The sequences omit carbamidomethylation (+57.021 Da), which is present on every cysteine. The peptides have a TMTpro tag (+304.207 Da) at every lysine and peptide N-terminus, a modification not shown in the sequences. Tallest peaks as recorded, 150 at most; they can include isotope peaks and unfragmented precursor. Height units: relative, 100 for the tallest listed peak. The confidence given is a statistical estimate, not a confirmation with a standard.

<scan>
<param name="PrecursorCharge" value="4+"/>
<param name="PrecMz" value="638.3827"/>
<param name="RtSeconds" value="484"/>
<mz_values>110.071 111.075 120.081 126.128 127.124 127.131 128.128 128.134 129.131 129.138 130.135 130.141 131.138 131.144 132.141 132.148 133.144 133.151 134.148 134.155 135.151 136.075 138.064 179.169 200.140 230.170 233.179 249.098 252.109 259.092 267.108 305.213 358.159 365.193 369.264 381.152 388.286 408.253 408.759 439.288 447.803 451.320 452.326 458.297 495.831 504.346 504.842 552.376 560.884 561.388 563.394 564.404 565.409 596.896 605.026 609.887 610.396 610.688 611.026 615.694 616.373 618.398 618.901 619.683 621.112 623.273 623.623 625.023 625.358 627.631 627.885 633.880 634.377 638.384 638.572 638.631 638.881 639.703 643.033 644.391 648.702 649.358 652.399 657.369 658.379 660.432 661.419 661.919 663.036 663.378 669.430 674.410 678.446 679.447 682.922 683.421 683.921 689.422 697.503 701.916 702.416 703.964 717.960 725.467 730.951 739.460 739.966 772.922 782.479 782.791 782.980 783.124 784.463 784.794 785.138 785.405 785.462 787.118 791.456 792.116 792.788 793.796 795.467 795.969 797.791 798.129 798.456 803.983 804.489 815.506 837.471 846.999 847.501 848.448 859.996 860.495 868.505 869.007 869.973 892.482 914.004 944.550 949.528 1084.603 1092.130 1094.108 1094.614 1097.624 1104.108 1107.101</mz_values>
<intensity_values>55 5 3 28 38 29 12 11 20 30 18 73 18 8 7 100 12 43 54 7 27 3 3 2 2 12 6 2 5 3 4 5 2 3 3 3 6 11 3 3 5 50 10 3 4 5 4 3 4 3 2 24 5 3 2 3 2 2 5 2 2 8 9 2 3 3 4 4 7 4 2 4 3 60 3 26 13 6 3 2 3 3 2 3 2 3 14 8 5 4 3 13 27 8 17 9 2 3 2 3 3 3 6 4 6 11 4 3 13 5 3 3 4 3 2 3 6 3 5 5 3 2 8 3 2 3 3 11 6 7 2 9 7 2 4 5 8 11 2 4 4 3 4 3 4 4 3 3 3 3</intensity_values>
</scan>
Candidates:
* KR(cit)ILDEIEEHNIK	0.90
Modifications: citrullination on R2; Formula: C95[13C]21H195N23[15N]6O33; Explained intensity: 80%; Bond coverage: 12 of 12; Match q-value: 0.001; Precursor neutral mass: 2549.502 Da; Stretches of unproven order: none
Peaks accounted for: y1 = 451.320 | y2 = 564.404 | y3 = 678.446 | y4 = 815.506 | y4++ = 408.253 | y5 = 944.550 | b1++ = 369.264 | b2++ = 447.803 | b3++ = 504.346 | b4++ = 560.884 | b5++ = 618.398 | b6++ = 682.922 | b7++ = 739.460 | b8++ = 803.983 | b9++ = 868.505 | b10+++ = 625.023 | b11+++ = 663.036 | y3-H2O = 660.432 | y3-NH3 = 661.419 | y8-H2O++ = 649.358 | b2-NH3++ = 439.288 | b3-NH3++ = 495.831 | b4-NH3++ = 552.376 | b5-NH3++ = 609.887 | b6-NH3++ = 674.410 | b7-NH3++ = 730.951 | b8-NH3++ = 795.467 | b9-NH3++ = 859.996 | parent-H2O++++ = 633.880 | parent++++ = 638.384 | EH-H2O internal = 249.098 | HN internal = 252.109 | EE internal = 259.092 | EH internal = 267.108 | LDE internal = 358.159 | HNI internal = 365.193 | EHN internal = 381.152 | imm(H) = 110.071 | intact tag = 305.213 | tag reporter = 126.128 | tag reporter = 127.124 | tag reporter = 127.131 | tag reporter = 128.128 | tag reporter = 128.134 | tag reporter = 129.131 | tag reporter = 129.138 | tag reporter = 130.135 | tag reporter = 130.141 | tag reporter = 131.138 | tag reporter = 131.144 | tag reporter = 132.141 | tag reporter = 132.148 | tag reporter = 133.144 | tag reporter = 133.151 | tag reporter = 134.148 | tag reporter = 134.155 | tag reporter = 135.151 | imm(H) M+1 = 111.075 | y4++ M+1 = 408.759 | y1 M+1 = 452.326 | b4++ M+1 = 561.388 | y2 M+1 = 565.409 | b5++ M+1 = 618.901 | b10+++ M+1 = 625.358 | parent++++ M+1 = 638.631 | parent++++ M+2 = 638.881 | y3 M+1 = 679.447 | b6++ M+1 = 683.421 | b6++ M+2 = 683.921 | b7++ M+1 = 739.966 | b8-NH3++ M+1 = 795.969 | b8++ M+1 = 804.489 | b9-NH3++ M+1 = 860.495 | b9++ M+1 = 869.007

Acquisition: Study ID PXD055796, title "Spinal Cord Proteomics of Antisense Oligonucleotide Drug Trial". The sample originates from Homo sapiens. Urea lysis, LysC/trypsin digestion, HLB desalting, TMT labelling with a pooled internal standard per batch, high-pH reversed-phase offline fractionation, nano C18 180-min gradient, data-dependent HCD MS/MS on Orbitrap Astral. Experimental condition: run type: fraction series; material: spinal cord tissue; extract: high-pH reversed-phase peptide fraction; fraction: 86. Peptides were produced with trypsin as the protease. Measured on Orbitrap Astral (HCD).